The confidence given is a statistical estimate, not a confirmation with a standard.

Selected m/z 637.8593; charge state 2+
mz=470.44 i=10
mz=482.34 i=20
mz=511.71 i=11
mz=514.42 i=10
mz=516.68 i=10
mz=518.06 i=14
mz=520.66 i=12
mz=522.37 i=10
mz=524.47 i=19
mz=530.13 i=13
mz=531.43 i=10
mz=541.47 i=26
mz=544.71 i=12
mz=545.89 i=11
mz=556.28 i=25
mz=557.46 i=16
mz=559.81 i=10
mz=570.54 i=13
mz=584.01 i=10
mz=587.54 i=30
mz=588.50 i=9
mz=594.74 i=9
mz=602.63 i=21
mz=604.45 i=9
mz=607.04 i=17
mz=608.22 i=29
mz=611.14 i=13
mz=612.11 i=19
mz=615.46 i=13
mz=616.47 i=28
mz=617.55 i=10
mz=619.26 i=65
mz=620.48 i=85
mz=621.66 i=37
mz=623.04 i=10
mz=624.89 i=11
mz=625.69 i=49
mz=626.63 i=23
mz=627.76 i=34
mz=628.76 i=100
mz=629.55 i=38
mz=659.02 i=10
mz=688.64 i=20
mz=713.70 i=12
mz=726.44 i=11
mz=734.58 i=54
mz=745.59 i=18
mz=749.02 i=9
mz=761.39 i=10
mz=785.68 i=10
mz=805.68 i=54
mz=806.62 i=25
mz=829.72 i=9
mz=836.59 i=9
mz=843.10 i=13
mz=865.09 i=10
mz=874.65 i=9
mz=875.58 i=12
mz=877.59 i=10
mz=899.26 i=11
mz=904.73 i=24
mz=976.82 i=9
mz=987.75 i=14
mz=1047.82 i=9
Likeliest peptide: GELAVAFGELLR
Confidence: toss-up, 50%
Other candidates: GELAVAFGELIR [toss-up, 50%]
Identified fragments (best match):
p-H2O^2	628.76
y7	805.68
y6	734.58
y5	587.54
b6	541.47
y7 isotope	806.62
y8	904.73
b8	745.59
b10	987.75
y5-NH3	570.54
b5	470.44
y5 isotope	588.50
b9	874.65

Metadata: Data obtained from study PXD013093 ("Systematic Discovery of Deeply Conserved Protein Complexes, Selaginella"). In terms of species, the sample is from Selaginella moellendorffii. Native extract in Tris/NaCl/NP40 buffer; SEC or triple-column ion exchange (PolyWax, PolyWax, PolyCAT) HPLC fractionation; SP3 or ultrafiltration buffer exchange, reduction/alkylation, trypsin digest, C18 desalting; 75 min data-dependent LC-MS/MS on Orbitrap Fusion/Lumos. Conditions of this sample: run type: fraction series; material: green tissue; extract: native protein extract, size exclusion chromatography; fraction: SEC fraction 05. The peptides result from digestion with trypsin. Note that the instrument was Orbitrap Fusion Lumos. MS2 resolution: low (0.5 m/z tolerance).